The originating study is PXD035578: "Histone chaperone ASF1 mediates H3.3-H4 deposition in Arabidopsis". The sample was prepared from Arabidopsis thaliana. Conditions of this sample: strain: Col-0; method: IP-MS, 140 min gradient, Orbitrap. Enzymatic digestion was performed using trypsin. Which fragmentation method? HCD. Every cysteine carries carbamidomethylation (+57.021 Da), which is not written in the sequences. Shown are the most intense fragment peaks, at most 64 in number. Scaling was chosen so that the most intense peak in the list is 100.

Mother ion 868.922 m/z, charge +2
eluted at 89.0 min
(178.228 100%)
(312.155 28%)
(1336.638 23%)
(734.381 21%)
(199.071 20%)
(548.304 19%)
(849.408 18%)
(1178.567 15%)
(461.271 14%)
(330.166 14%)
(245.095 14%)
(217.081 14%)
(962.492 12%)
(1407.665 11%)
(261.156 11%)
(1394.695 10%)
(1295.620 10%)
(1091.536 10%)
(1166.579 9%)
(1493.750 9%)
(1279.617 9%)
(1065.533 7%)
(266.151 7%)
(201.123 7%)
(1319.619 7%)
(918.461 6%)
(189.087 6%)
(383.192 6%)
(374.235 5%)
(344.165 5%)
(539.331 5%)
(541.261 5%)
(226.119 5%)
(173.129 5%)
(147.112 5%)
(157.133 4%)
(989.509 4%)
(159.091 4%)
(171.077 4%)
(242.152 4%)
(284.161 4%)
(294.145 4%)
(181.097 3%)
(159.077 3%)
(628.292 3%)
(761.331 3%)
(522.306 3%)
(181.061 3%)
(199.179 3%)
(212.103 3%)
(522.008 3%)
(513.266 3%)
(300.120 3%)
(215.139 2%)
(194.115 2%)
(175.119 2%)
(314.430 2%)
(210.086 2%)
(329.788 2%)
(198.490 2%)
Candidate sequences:
- ESLAGTSELDWSSLNK [very high]
Modified residues: none
Formula: C74H117N19O29
Calculated mass: 1735.8265 Da
Cleavages seen: 14 of 15
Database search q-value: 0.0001
Measured neutral mass: 1735.829 Da
Order not fixed by the main ion series: E1-S2
Identified fragments:
- 312.155: b3-H2O
- 1336.638: y12
- 734.381: y6
- 199.071: b2-H2O
- 548.304: y5
- 849.408: y7
- 1178.567: y10
- 461.271: y4
- 330.166: b3
- 217.081: b2
- 962.492: y8
- 1407.665: y13
- 261.156: y2
- 1091.536: y9
- 1279.617: y11
- 201.123: int SL
- 1319.619: y12-NH3
- 189.087: a2
- 383.192: b4-H2O
- 374.235: y3
- 541.261: b6-H2O
- 173.129: int SL-CO
- 147.112: y1
- 159.091: imm W
- 159.077: int GT
- 628.292: b7-H2O